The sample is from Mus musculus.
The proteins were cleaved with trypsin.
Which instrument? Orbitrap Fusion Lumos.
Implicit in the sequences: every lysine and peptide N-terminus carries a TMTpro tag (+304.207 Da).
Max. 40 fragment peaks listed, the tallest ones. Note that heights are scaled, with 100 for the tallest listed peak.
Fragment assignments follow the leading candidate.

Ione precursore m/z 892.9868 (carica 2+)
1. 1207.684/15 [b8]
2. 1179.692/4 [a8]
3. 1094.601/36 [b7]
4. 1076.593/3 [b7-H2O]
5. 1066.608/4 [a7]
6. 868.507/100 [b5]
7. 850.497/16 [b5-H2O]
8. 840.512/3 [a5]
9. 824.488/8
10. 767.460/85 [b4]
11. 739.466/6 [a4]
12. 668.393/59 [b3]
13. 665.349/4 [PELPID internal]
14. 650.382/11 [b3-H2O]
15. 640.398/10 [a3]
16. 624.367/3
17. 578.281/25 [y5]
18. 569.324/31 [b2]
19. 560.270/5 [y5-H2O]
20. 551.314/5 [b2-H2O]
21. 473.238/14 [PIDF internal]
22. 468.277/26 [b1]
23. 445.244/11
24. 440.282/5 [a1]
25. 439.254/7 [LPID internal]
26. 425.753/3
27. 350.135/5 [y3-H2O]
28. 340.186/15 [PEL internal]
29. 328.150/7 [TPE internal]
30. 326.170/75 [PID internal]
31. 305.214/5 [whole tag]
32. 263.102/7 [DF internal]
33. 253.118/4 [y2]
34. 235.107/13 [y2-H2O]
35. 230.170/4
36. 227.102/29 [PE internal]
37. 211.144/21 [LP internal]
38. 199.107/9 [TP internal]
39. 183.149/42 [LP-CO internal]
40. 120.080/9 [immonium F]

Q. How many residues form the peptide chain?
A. Its length is 13 residues.

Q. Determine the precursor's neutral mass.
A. Evaluating 2 × (m/z − 1.00728) gives 1783.959 Da.

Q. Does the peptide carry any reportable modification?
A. No, nothing to report.

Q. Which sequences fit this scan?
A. YTVVTPELPIDFS
Assignment confidence: 0.99

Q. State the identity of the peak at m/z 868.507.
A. The peak at m/z 868.507 comes from b5, that is, the first 5 residues (YTVVT), charge 1+.